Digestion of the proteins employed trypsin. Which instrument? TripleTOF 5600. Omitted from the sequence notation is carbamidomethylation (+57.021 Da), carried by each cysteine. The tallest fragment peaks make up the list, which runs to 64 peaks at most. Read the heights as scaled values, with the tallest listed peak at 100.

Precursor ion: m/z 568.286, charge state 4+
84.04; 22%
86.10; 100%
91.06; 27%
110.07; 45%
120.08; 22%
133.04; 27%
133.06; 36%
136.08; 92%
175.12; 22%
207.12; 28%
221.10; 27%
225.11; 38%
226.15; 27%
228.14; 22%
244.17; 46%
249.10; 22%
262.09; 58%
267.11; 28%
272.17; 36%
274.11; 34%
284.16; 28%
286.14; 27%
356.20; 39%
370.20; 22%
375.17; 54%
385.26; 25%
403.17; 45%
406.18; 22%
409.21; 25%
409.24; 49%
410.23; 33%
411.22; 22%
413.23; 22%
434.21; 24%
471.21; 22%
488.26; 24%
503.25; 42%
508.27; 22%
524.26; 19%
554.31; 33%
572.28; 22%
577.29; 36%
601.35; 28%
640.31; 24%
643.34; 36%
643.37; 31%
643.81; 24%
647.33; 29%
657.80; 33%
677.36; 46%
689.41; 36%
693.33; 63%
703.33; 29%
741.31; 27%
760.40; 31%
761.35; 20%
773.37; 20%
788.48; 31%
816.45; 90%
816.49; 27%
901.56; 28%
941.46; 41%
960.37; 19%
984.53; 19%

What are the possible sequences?
- SIHSFMTHPEFAIEEELPR, 99%

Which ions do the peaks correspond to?
84.04 imm. E-H2O, 86.10 imm. L/I, 110.07 imm. H, 120.08 imm. F, 175.12 y(1), 272.17 y(2), 385.26 y(3), 471.21 b(8)^2, 572.28 b(5), 643.34 y(5), 657.80 b(11)^2, 693.33 b(12)^2, 703.33 b(6)

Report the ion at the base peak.
Assignment for m/z 86.10: imm. L/I, i.e. the immonium ion of leucine or isoleucine.

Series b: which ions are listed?
b5, b6, b8, b11 and b12.